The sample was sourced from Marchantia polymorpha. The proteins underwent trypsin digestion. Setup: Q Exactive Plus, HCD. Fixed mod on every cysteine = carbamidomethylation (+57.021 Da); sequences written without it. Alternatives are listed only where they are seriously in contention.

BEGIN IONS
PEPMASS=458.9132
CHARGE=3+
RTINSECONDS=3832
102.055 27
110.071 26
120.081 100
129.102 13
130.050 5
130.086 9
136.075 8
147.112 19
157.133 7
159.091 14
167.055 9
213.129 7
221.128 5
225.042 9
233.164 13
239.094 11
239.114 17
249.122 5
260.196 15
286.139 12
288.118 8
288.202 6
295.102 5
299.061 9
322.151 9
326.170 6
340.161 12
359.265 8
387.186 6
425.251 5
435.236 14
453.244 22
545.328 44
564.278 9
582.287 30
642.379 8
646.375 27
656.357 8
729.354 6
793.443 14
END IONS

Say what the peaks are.
Imm-E = 102.055; Imm-H = 110.071; Imm-F = 120.081; y1-H2O = 129.102; y1-NH3 = 130.086; y1 = 147.112; int FT-CO = 221.128; b2 = 239.114; int FT = 249.122; y2 = 260.196; int GEV = 286.139; int TGE = 288.118; b3-H2O = 322.151; b3 = 340.161; y3 = 359.265; int TGEV = 387.186; a4 = 425.251; b4-H2O = 435.236; b4 = 453.244; y5 = 545.328; b5-H2O = 564.278; b5 = 582.287; y6 = 646.375; b6 = 729.354; y7 = 793.443

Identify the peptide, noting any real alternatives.
HTTIEFTGEVLK
Estimated probability: 99%
Close rivals: none close

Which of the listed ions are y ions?
y1, y2, y3, y5, y6 and y7.

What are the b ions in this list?
b2, b3, b4, b5 and b6.